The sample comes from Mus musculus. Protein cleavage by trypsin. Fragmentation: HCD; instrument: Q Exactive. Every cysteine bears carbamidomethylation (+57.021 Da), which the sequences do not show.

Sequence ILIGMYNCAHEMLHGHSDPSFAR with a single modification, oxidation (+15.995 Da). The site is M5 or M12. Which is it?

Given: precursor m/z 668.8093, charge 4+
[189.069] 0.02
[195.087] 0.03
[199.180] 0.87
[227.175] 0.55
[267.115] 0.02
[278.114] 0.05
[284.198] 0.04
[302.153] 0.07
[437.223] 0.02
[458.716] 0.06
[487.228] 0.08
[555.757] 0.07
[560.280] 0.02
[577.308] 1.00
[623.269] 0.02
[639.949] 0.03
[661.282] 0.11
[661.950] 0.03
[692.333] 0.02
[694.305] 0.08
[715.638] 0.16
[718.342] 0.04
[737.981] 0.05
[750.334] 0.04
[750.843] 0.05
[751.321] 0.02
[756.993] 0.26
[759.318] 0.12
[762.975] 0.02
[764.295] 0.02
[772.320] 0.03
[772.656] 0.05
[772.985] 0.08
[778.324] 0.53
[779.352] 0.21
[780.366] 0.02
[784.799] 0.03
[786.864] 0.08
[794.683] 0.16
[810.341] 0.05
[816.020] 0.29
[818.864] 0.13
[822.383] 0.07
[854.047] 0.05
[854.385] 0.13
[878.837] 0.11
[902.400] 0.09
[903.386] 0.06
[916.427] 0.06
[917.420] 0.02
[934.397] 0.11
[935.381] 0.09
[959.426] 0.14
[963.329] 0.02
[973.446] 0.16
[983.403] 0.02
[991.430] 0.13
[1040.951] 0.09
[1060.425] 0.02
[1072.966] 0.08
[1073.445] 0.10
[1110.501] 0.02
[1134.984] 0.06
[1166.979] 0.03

Ion(s) y18+++ at 715.638, y15++ at 854.385 and y17++ at 991.430: match for M12, no match for M5. The site is M12, that is, ILIGMYNCAHEM(ox)LHGHSDPSFAR.

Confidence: confident
Assignments: 577.308 (y5), 199.180 (a2), 227.175 (b2), 778.324 (y20+++), 816.020 (y21+++), 973.446 (y9), 715.638 (y18+++), 959.426 (y17-CH4SO++), 854.385 (y15++), 991.430 (y17++), 818.864 (y14++), 759.318 (y19+++), 934.397 (y16++), 661.282 (y17+++), 902.400 (y16-CH4SO++), 487.228 (y9++), 786.864 (y14-CH4SO++), 822.383 (y15-CH4SO++), 555.757 (y10++), 302.153 (internal IGM), 916.427 (y8), 458.716 (y8++), 1134.984 (y20-CH4SO++), 750.843 (y13++ M+1), 278.114 (internal YN), 750.334 (y13++), 284.198 (internal LIG), 718.342 (y13-CH4SO++), 1166.979 (y20++), 195.087 (internal HG), 1110.501 (y10), 692.333 (y6), 560.280 (y5-NH3), 623.269 (y16+++), 189.069 (internal GM)